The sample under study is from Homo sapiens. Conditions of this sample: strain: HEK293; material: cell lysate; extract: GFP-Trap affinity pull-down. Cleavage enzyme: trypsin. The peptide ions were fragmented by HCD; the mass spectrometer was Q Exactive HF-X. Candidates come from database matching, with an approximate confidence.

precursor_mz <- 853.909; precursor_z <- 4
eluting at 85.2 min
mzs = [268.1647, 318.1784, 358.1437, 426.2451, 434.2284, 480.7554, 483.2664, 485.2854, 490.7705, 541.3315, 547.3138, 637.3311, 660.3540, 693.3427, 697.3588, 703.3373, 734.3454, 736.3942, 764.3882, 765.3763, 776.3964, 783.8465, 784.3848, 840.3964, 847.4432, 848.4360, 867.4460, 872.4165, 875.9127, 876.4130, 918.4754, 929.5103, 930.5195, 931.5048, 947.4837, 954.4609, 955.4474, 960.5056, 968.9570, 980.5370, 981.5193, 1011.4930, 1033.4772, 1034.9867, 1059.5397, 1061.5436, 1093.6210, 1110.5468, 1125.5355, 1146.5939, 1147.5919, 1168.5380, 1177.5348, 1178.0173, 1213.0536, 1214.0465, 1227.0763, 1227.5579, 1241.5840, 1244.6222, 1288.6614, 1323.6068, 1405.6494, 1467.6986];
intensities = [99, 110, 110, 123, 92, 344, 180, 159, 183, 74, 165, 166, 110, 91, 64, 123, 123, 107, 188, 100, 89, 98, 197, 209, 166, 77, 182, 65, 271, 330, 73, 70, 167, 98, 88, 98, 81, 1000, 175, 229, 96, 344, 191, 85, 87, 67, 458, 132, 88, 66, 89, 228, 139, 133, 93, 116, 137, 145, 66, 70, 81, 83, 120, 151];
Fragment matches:
ion	m/z
y8+	960.51
y8++	480.76
b14++ iso1	876.41
b14++	875.91
b19-H2O++	1168.54
b13++	840.40
b16++	1033.48
y6+	764.39
b15++	968.96
b19++	1177.53
b20++	1227.08
int. PVA	268.16
b12++	783.85
y5+	693.34
y10+ iso1	1147.59
y10+	1146.59
Top candidate: REEMTDDRAWYLIAWENSSVPVAFSHFR - 90%
PTMs: none | Calculated monoisotopic mass: 3411.6095 Da | Bond coverage: 10 of 27 | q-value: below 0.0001 | Protein: N-alpha-acetyltransferase 40 (NAA40, Q86UY6) | Residues: 98-125 | Species: Homo sapiens | Observed mass: 3411.607 Da
Further peaks fit a co-eluting peptide: THLRDMIILPEMVGSMVGVYNGK, 3+, precursor 854.11. Ions: y3+ 318.18, y6+ 637.33, y7+ 736.39, b7+ 867.45, b8+ 980.54, y10+ 1011.49, b9+ 1093.62, y14+ 1467.70